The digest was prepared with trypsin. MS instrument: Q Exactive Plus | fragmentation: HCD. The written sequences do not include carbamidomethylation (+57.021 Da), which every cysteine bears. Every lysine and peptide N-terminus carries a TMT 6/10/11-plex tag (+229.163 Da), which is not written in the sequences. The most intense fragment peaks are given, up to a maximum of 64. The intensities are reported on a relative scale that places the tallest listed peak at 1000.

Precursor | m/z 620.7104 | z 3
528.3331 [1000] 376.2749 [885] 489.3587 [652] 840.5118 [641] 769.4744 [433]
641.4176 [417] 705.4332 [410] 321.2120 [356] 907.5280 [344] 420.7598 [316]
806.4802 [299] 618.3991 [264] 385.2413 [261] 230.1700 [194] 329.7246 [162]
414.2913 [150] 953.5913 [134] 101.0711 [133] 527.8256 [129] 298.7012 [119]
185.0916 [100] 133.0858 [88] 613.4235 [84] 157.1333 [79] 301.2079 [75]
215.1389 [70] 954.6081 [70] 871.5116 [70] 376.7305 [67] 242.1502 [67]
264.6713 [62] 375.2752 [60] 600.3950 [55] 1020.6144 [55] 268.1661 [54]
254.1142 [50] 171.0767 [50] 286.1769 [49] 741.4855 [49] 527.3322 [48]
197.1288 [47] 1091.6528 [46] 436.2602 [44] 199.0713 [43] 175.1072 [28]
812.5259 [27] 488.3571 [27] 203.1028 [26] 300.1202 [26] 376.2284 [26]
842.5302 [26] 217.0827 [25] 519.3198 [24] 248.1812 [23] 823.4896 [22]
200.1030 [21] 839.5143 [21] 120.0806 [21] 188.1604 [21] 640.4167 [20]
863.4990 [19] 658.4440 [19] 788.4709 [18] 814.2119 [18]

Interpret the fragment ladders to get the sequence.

With a charge of 3+, the precursor at m/z 620.7104 amounts to 1859.109 Da as a neutral molecule.

The y series is read from the C-terminus and starts from water plus a proton (19.018):
y1 376.2749: +357.2571 = K(+229.16)
y2 489.3587: +113.0838 = L/I
y3 618.3991: +129.0404 = E
y4 705.4332: +87.0341 = S
y5 806.4802: +101.0470 = T
y6 907.5280: +101.0478 = T
y7 1020.6144: +113.0864 = L/I
y8 1091.6528: +71.0384 = A
The whole peptide (MH+) lies 768.46 above the last y ion, matching a stretch of undetermined residues

b series (read from the N-terminus; start 1.007, a proton):
b1 301.2079: +300.2006 = A with the terminal +229.16
b2 414.2913: +113.0834 = L/I
b3 528.3331: +114.0418 = N
b4 641.4176: +113.0845 = L/I
b5 769.4744: +128.0568 = Q
b6 840.5118: +71.0374 = A
b7 953.5913: +113.0795 = L/I

Calculated mass 1859.113 Da; matched peptide AINIQAITTSEIK. The mass differences alone cannot distinguish L from I.

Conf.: very strong
Fragment assignments: 101.0711 [immonium Q]; 175.1072 [int. TT-CO]; 185.0916 [int. TT-H2O]; 197.1288 [int. IT-H2O]; 199.0713 [int. SE-H2O]; 200.1030 [int. QA]; 203.1028 [int. TT]; 215.1389 [int. IT]; 217.0827 [int. SE]; 230.1700 [intact tag]; 242.1502 [int. IQ]; 268.1661 [int. AIT-H2O]; 286.1769 [int. AIT]; 301.2079 [b1]; 376.2749 [y1]; 414.2913 [b2]; 489.3587 [y2]; 528.3331 [b3]; 600.3950 [y3-H2O]; 613.4235 [a4]; 618.3991 [y3]; 641.4176 [b4]; 705.4332 [y4]; 741.4855 [a5]; 769.4744 [b5]; 788.4709 [y5-H2O]; 806.4802 [y5]; 823.4896 [b6-NH3]; 840.5118 [b6]; 907.5280 [y6]; 953.5913 [b7]; 1020.6144 [y7]; 1091.6528 [y8]